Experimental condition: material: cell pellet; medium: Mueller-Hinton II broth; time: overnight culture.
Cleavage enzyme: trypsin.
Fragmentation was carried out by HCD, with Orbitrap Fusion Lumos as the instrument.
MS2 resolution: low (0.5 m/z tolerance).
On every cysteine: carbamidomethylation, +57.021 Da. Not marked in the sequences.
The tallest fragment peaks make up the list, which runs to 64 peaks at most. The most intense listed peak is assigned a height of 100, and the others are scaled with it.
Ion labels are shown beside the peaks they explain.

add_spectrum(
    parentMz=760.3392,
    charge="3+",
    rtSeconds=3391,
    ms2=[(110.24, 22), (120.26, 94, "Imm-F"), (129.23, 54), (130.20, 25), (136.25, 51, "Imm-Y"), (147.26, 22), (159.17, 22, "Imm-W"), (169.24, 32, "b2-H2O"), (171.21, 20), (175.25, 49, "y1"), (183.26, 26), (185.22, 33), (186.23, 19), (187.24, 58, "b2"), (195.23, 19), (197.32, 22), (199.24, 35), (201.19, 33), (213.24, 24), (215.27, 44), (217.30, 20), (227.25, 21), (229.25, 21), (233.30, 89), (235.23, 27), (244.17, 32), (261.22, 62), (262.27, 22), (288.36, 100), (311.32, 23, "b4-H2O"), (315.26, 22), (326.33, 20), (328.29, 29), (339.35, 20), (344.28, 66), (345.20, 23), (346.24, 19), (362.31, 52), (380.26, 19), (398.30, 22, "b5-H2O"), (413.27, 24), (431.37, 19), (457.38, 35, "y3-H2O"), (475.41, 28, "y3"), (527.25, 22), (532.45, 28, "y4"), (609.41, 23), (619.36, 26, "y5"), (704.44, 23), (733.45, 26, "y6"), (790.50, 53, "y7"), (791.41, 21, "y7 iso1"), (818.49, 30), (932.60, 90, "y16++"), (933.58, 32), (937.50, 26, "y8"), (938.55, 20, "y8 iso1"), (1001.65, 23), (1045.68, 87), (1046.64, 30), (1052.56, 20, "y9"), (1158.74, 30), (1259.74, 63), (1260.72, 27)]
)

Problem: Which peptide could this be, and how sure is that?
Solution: EGAASFYVVDTSDFGNSGNWR
Chance of being right: 99%
Close rivals: nothing close

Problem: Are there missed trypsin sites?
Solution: No missed cleavages.

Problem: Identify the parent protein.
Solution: Protein YdgH (ydgH, P76177), residues 63 to 83.

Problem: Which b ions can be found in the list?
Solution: b2.

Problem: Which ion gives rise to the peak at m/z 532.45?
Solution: The peak at m/z 532.45 belongs to y4, i.e. the last 4 residues (GNWR), charge 1+.